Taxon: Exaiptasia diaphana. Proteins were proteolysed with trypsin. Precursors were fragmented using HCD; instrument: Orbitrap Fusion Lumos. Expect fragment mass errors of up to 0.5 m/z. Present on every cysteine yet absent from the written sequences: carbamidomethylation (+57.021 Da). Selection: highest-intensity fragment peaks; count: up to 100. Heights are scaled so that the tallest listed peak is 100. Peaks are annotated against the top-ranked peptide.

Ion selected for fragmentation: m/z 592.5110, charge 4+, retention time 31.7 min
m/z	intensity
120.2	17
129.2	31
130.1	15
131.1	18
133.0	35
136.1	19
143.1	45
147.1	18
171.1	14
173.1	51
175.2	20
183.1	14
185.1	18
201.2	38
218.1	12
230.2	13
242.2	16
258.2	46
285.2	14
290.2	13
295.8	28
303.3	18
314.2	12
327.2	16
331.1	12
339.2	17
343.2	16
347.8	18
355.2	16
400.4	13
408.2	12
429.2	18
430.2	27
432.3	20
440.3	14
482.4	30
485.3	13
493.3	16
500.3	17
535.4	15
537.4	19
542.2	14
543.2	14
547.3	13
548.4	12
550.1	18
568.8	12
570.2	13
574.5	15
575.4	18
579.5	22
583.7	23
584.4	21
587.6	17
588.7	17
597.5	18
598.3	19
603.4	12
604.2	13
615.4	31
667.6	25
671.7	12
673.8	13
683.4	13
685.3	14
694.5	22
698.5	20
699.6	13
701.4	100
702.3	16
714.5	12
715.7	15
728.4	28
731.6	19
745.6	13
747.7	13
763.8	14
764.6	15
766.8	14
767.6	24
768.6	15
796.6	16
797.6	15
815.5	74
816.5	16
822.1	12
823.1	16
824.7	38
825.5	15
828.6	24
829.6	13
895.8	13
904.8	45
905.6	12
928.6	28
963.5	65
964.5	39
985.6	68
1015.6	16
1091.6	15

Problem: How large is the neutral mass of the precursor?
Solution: Using (m/z − 1.00728) × 4, the mass is 2366.015 Da.

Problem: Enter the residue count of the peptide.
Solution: Residues: 20.

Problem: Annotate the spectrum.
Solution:
| m/z | ion |
|---|---|
| 175.2 | y_1 |
| 303.3 | y_2 |
| 432.3 | y_3 |
| 579.5 | y_4 |
| 694.5 | y_5 |
| 963.5 | y_8 |
| 1091.6 | y_9 |
| 745.6 | y_12^2+ |
| 824.7 | y_14^2+ |
| 904.8 | y_15^2+ |
| 230.2 | b_2 |
| 429.2 | b_4-18 |
| 120.2 | Imm-F |
| 964.5 | y_8 isotope |

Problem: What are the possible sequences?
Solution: QTCGLCGTFNHQPGDDFEKR
Reliability: confident

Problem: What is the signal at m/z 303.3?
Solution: The ion y_2 accounts for m/z 303.3: the last 2 residues (KR), charge 1+.

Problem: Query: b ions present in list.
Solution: b2.

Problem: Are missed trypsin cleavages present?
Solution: The sequence shows 1: after K19.

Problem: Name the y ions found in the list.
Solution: y1, y2, y3, y4, y5, y8, y9, y12, y14 and y15.